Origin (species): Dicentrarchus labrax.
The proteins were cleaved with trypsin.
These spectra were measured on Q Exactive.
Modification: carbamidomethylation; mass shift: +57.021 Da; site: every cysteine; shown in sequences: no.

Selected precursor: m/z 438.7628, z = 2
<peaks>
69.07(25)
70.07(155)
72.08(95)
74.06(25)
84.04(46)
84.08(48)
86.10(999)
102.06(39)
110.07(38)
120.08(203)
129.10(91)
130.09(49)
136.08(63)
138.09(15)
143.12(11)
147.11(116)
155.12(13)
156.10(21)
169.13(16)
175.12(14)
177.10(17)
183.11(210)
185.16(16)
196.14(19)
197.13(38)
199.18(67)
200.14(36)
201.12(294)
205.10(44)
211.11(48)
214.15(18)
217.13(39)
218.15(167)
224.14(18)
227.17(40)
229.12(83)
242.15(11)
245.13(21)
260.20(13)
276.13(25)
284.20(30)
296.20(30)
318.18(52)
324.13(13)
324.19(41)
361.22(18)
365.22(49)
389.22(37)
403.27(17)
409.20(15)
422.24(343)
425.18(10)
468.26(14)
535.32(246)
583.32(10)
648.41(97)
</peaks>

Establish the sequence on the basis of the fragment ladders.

The uncharged mass of the precursor at m/z 438.7628 (2+) is 875.511 Da.

For the y series, read from the C-terminus and start from water plus a proton (19.018):
y1 147.11: +128.09 = K
y2 218.15: +71.04 = A
y3 365.22: +147.07 = F
y4 422.24: +57.02 = G
y5 535.32: +113.08 = L/I
y6 648.41: +113.09 = L/I
Remaining mass between the last y ion and MH+: 228.11 = maybe D + L/I, or E + V, or M + P; order not shown

Reading, N- to C-terminus: <gap 228.11>LLGFAK (unresolved stretches are given as masses). L stands for leucine or isoleucine, which have the same mass.

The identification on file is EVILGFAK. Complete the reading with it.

The gap of 228.11 is EV, calculated 228.111.
The peptide's calculated mass is 875.512 Da.

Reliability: confident, 99%
Fragment matches: imm(V) (72.08); imm(E-H2O) (84.04); imm(K-NH3) (84.08); imm(L/I) (86.10); a1 (102.06); imm(F) (120.08); y1-H2O (129.10); y1-NH3 (130.09); y1 (147.11); internal GF-CO (177.10); internal IL-CO (199.18); y2-H2O (200.14); a2 (201.12); internal GF (205.10); b2-H2O (211.11); y2 (218.15); internal IL (227.17); b2 (229.12); internal GFA (276.13); internal ILG (284.20); internal LGF (318.18); b3-H2O (324.19); y3 (365.22); internal LGFA (389.22); y4 (422.24); y5 (535.32); y6 (648.41)